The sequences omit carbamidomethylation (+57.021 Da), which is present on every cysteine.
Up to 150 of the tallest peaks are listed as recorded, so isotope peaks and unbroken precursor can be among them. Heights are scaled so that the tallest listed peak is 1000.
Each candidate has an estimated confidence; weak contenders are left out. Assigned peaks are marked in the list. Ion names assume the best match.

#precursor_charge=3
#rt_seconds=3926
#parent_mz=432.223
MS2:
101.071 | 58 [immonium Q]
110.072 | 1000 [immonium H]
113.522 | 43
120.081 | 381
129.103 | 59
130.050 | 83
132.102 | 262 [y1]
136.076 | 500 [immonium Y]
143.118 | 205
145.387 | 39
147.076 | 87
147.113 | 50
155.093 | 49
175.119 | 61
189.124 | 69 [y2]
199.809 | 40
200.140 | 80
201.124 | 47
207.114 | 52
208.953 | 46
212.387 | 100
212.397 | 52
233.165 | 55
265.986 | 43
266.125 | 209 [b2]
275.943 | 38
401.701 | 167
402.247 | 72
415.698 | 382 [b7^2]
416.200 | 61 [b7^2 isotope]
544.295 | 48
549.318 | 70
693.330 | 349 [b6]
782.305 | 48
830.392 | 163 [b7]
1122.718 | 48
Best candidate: HQAQIDHYLGL (confidence 99%)
PTMs: none | Chemical formula: C58H87N17O17 | Calculated mass: 1293.6466 Da | Share of listed intensity explained: 60% | Backbone bonds with an ion: 5 of 10 | Protein: Reticulon-4 (RTN4, Q9NQC3) | Taxon: Homo sapiens | Observed mass: 1293.647 Da | Specificity: one end was not made by the enzyme

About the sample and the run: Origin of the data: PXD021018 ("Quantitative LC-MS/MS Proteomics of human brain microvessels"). The sample was taken from Homo sapiens. Sample details: material: brain microvessels; extract: tryptic peptides (FASP). The peptides result from digestion with trypsin. MS2 spectra: HCD, acquired on Q Exactive HF.